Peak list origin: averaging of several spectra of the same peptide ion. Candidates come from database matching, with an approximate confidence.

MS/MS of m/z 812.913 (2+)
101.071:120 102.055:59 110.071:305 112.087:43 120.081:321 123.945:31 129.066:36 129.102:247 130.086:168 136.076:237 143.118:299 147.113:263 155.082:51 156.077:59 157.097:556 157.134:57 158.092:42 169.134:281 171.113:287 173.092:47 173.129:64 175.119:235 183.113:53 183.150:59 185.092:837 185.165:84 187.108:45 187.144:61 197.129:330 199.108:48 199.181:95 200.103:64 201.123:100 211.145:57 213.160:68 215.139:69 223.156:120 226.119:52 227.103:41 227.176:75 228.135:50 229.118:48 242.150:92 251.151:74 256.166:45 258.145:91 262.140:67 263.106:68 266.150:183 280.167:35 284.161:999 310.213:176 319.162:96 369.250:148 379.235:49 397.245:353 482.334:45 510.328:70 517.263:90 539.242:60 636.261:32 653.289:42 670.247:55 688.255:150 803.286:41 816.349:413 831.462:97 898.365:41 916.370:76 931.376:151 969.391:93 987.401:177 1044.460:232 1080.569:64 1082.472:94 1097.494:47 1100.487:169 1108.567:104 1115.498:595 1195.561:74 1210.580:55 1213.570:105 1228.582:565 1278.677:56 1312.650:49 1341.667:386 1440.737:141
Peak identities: 129.102 (y1-H2O), 130.086 (y1-NH3), 136.076 (immonium Y), 147.113 (y1), 157.097 (a2), 169.134 (int(PV-CO)), 171.113 (int(PT-CO)), 185.092 (b2), 185.165 (int(VL-CO)), 197.129 (int(PV)), 199.108 (int(PT)), 199.181 (int(LL-CO)), 213.160 (int(VL)), 227.176 (int(LL)), 256.166 (a3), 262.140 (y2), 266.150 (b3-H2O), 284.161 (b3), 310.213 (int(PVL)), 319.162 (y3), 369.250 (a4), 379.235 (b4-H2O), 397.245 (b4), 482.334 (a5), 510.328 (b5), 517.263 (y5), 831.462 (b8), 931.376 (y8), 1044.460 (y9), 1080.569 (a10), 1097.494 (y10-H2O), 1108.567 (b10), 1115.498 (y10), 1210.580 (y11-H2O), 1228.582 (y11), 1341.667 (y12), 1440.737 (y13)
Best candidate: SPVLLALDYNPTGDK plus a sodium ion in place of a proton (+21.982 Da), site not determined
Reliability: 99%
Other contenders: none
Source protein: Peptidase B (pepB, P37095); Protein positions: 170-184; Organism: Escherichia coli

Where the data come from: The sample is from Escherichia coli. Acquired with HCD fragmentation.